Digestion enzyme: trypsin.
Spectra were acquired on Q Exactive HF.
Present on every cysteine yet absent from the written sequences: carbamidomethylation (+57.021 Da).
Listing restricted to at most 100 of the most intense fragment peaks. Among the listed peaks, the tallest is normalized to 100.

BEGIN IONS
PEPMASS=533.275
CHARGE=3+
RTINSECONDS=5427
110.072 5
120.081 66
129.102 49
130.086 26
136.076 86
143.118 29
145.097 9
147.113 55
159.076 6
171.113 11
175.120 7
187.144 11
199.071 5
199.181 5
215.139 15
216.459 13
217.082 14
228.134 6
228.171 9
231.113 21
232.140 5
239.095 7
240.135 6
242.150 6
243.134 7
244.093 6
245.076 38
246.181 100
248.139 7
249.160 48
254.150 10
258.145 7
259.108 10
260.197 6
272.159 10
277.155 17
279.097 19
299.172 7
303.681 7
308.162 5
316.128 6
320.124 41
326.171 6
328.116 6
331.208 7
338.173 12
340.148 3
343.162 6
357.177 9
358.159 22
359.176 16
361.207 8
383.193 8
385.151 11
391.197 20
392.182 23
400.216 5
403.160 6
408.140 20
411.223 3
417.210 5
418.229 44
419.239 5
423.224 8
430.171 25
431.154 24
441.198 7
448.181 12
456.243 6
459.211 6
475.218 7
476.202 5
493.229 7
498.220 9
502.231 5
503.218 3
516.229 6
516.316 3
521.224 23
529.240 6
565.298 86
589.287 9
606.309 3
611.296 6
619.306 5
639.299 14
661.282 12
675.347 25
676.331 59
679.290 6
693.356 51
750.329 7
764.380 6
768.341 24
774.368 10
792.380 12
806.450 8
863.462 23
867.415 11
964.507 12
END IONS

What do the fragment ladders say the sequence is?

Precursor (3+) at m/z 533.275: neutral mass 1596.803 Da.

y ions: C-terminus first, starting mass water plus a proton (19.018):
y1 147.113: +128.095 = K
y2 246.181: +99.068 = V
y3 361.207: +115.026 = D
y4 418.229: +57.022 = G
y5 565.298: +147.069 = F
y6 693.356: +128.058 = Q
y8 863.462: +170.106 = perhaps A + V, or G + L/I (order unknown)
y9 964.507: +101.045 = T
Intact peptide (MH+) less the final y ion: 633.30 = residues left unassigned

The b series goes from the N-terminus, and its starting value is a proton (1.007):
b2 277.155: +276.148 = perhaps L/I + Y (order unknown)
b3 392.182: +115.027 = D
b4 521.224: +129.042 = E
b(n) 792.380: +271.156 = residues left unassigned

Across the two ladders, b 521.224 to the complement of y 964.507: 113.09 = L/I
Across the two ladders, b 792.380 to the complement of y 863.462: 57.02 = G
Across the two ladders, b 792.380 to the complement of y 693.356: 113.08 = L/I

Together the steps give [276.148 Da]DELTGLQFGDVK, with each open stretch written as its mass. Mass does not tell L from I, so L stands for either.

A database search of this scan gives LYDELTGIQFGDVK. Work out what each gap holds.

The gap of 276.148 is LY, calculated 276.147.
The peptide's calculated mass is 1596.804 Da.

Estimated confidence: 99%
Peaks accounted for: 147.113 -> y1, 246.181 -> y2, 361.207 -> y3, 418.229 -> y4, 565.298 -> y5, 693.356 -> y6, 863.462 -> y8, 964.507 -> y9, 277.155 -> b2, 392.182 -> b3, 521.224 -> b4, 792.380 -> b7, 129.102 -> y1-H2O, 130.086 -> y1-NH3, 228.171 -> y2-H2O, 400.216 -> y4-H2O, 675.347 -> y6-H2O, 676.331 -> y6-NH3, 338.173 -> y6-H2O++, 503.218 -> b4-H2O, 774.368 -> b7-H2O, 249.160 -> a2, 493.229 -> a4, 764.380 -> a7, 143.118 -> GI-CO internal, 159.076 -> TG internal, 171.113 -> GI internal, 187.144 -> LT-CO internal, 215.139 -> LT internal, 217.082 -> DE-CO internal, 242.150 -> IQ internal, 243.134 -> EL internal, 245.076 -> DE internal, 254.150 -> LTG-H2O internal, 272.159 -> LTG internal, 279.097 -> YD internal, 299.172 -> GIQ internal, 320.124 -> FGD internal, 340.148 -> DEL-H2O internal, 358.159 -> DEL internal, 408.140 -> YDE internal, 448.181 -> QFGD internal, 459.211 -> DELT internal, 120.081 -> F immonium, 136.076 -> Y immonium
Likely co-fragmented peptide: LNEVYLVESEFEK (3+), giving 228.134 -> b2, 357.177 -> b3, 423.224 -> y3, 456.243 -> b4, 619.306 -> b5, 639.299 -> y5, 768.341 -> y6, 867.415 -> y7